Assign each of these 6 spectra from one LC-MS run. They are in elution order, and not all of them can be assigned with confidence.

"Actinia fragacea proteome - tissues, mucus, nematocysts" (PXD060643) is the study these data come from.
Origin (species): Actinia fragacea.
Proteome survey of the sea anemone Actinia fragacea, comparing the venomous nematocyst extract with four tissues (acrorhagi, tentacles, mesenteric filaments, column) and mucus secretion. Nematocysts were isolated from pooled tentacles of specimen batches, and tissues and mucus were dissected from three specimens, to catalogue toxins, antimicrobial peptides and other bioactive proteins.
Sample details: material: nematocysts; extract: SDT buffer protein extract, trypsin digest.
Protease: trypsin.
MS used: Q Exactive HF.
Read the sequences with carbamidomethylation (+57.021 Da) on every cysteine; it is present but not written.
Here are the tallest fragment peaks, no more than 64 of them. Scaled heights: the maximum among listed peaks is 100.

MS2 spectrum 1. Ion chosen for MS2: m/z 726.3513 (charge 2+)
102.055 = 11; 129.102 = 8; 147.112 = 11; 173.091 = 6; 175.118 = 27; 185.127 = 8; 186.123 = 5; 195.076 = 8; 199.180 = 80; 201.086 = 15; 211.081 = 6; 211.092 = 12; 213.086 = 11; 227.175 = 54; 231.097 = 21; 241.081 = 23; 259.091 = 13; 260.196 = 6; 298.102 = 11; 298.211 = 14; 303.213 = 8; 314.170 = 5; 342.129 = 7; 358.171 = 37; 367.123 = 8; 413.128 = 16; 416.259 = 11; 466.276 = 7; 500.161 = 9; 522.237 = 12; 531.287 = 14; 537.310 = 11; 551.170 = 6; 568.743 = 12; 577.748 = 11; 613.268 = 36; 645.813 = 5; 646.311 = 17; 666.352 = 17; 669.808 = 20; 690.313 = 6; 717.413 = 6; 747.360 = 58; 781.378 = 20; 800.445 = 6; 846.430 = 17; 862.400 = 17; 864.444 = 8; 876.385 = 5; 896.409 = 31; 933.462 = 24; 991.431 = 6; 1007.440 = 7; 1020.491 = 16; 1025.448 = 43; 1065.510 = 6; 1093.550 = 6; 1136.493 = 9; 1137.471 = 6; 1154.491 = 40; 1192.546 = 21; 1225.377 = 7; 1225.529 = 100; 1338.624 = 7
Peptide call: LLAEEDDE[Methyl]GYKR (60%); else another sequence or form (40%)
Observed mass: 1450.688 Da
Interpreted peaks: imm E = 102.055; internal-AE-28 = 173.091; y1 = 175.118; internal-LA = 185.127; a2 = 199.180; internal-AE = 201.086; b2 = 227.175; internal-EE-28 = 231.097; internal-EE-18 = 241.081; internal-EE = 259.091; b3 = 298.211; y2 = 303.213; internal-LAE = 314.170; y3 = 466.276; y9-18^2+ = 568.743; y9^2+ = 577.748; y10^2+ = 613.268; y5 = 666.352; y11^2+ = 669.808; y6 = 781.378; y7 = 896.409; y8-18 = 1007.440; y8 = 1025.448; y9-17 = 1137.471; y9 = 1154.491; y10 = 1225.529

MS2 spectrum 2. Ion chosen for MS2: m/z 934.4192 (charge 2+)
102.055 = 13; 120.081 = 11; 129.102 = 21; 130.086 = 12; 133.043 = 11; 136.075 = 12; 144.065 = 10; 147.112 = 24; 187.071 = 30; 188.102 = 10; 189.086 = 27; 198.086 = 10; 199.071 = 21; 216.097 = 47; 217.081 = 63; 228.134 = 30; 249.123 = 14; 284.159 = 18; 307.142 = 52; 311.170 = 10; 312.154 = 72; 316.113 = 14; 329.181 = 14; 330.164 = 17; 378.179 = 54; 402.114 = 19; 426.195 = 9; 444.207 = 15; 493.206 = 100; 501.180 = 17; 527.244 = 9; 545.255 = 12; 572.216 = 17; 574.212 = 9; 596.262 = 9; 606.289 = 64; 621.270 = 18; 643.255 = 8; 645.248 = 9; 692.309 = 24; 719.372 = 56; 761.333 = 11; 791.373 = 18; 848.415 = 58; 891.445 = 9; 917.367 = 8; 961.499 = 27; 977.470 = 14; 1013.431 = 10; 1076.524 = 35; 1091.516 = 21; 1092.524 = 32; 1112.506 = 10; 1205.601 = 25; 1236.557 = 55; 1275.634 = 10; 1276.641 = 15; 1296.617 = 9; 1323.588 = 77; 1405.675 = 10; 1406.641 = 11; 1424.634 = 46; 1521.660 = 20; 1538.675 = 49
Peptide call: EFGEEALN[Deamidated]SVVASEEEK (55%); else another sequence or form (45%)
Observed mass: 1866.824 Da
Interpreted peaks: a1 = 102.055; imm F = 120.081; y1-18 = 129.102; y1-17 = 130.086; y1 = 147.112; a2 = 249.123; b5-18 = 574.212; y5 = 621.270; b6-18 = 645.248; y6 = 692.309; y7 = 791.373; y9 = 977.470; y10 = 1092.524; y11 = 1205.601; y12 = 1276.641; y13 = 1405.675

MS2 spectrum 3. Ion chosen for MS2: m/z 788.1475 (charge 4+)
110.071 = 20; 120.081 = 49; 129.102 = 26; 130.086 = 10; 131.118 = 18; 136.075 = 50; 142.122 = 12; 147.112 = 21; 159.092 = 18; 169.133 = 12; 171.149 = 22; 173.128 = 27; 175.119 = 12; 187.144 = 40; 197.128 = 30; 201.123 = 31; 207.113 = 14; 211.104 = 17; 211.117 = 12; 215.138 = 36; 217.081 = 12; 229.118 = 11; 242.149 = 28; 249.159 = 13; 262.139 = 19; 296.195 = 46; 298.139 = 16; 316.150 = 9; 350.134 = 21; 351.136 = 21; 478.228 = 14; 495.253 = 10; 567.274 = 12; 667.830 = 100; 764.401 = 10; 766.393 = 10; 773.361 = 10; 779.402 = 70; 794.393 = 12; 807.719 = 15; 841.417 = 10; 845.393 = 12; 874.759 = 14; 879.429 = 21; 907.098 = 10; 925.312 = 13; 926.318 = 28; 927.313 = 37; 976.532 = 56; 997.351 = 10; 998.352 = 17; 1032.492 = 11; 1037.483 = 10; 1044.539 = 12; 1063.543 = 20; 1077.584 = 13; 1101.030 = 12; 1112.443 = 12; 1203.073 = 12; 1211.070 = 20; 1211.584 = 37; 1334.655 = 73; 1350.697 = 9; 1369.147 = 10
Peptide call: LTVVDTVGYGDQINKEDSHTPIIDYIDK selected as M+1 (90%)
Theoretical neutral mass: 3147.5612 Da
Bonds covered: 9 of 27
Observed mass: 3148.561 Da (M+1 peak)
Residues the ladder does not order: L1-T2, V3-V7, G8-Y9, G10-K15, E16-H19, P21-I22, I23-I26
Interpreted peaks: imm H = 110.071; y1-18 = 129.102; y1-17 = 130.086; imm Y = 136.075; y1 = 147.112; a2 = 187.144; b2-18 = 197.128; b2 = 215.138; y2 = 262.139; b3-18 = 296.195; internal-VDT-18 = 298.139; internal-VDT = 316.150; y6 = 766.393; y13^2+ = 773.361; y21^3+ = 807.719; y8 = 976.532; y9 = 1077.584; y19^2+ = 1101.030; y21^2+ = 1211.070

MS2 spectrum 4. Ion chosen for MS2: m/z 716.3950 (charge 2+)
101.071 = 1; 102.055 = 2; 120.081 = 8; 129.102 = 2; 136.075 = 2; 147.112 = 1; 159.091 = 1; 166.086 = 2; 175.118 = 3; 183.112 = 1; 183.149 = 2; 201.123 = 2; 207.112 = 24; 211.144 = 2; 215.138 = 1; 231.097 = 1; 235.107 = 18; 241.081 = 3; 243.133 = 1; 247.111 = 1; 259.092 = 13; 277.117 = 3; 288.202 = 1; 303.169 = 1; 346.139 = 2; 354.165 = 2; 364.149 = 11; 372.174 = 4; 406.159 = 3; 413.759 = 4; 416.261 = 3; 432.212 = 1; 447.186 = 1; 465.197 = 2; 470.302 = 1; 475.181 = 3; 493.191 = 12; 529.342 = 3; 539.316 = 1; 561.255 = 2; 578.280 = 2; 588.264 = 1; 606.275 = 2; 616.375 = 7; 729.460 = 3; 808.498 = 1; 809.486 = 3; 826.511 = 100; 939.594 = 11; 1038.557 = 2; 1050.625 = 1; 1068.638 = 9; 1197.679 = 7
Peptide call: no peptide assigned
Observed mass: 1430.775 Da

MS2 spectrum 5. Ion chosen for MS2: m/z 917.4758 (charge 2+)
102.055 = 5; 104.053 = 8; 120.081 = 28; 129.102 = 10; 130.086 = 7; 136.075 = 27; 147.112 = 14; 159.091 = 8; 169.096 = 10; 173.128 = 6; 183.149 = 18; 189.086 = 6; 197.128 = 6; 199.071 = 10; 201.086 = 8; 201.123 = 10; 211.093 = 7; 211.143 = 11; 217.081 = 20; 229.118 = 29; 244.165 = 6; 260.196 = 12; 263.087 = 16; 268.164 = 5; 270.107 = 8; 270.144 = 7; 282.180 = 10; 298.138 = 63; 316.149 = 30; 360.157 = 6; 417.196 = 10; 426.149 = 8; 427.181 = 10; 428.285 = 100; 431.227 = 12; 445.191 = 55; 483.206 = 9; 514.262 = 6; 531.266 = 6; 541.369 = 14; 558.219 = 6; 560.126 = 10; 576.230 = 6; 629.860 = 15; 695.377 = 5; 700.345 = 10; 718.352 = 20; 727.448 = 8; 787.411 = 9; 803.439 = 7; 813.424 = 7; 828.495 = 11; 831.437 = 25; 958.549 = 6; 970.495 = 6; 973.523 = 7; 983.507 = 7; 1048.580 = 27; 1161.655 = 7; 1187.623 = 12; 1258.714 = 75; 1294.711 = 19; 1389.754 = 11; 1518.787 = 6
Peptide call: EAFANIDVVLMVGAMPR selected as M+1 (30%); else DTVKGNAADNGALKM[Oxidation]ALK selected as M+1 (10%); else another sequence or form (60%)
Observed mass: 1832.937 Da (M+1 peak)
Interpreted peaks for the first candidate: a1 = 102.055; imm M = 104.053; imm F = 120.081; b2 = 201.086; y5 = 531.266; y9 = 973.523; y11 = 1187.623

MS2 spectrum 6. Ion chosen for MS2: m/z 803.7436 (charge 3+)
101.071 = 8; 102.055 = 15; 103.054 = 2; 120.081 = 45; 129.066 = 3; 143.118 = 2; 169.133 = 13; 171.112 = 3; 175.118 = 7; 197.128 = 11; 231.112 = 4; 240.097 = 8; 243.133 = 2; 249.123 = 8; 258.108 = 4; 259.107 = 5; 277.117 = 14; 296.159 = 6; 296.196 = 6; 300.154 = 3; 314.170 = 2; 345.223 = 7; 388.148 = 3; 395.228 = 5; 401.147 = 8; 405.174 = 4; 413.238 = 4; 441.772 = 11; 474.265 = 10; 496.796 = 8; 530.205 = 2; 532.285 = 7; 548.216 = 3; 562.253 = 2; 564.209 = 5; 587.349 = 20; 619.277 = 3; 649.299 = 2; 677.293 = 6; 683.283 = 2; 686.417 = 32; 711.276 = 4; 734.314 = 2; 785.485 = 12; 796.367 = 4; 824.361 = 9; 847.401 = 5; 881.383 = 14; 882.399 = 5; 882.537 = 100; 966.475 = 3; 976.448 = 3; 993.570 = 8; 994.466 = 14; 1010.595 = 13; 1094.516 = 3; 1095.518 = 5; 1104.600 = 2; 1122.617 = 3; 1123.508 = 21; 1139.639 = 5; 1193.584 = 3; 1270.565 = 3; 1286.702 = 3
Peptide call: FPGMDYIGIEFEQPVVVE[Methyl]AVR (40%); else another sequence or form (60%)
Observed mass: 2408.209 Da
Interpreted peaks: imm Q = 101.071; imm E = 102.055; imm F = 120.081; internal-IG-28 = 143.118; internal-PV-28 = 169.133; internal-IG = 171.112; y1 = 175.118; internal-PV = 197.128; internal-EQ-18 = 240.097; internal-IE = 243.133; internal-EF-28 = 249.123; internal-EQ = 258.108; internal-EF-18 = 259.107; internal-EF = 277.117; internal-VE[Methyl]A-18 = 296.159; internal-PVV = 296.196; internal-GIE = 300.154; internal-VE[Methyl]A = 314.170; y3 = 345.223; internal-PGMD = 401.147; internal-FEQ = 405.174; internal-IGIE = 413.238; y8^2+ = 441.772; y9-18^2+ = 496.796; b5-18 = 530.205; b5 = 548.216; internal-PGMDY = 564.209; y5 = 587.349; internal-PGMDYI = 677.293; a6 = 683.283; y6 = 686.417; b6 = 711.276; y7 = 785.485; a7 = 796.367; b7 = 824.361; b8 = 881.383; y8 = 882.537; a9 = 966.475; b9-18 = 976.448; y9-17 = 993.570; b9 = 994.466; y9 = 1010.595; a10 = 1095.518; y10-17 = 1122.617; b10 = 1123.508; y10 = 1139.639; b11 = 1270.565; y11 = 1286.702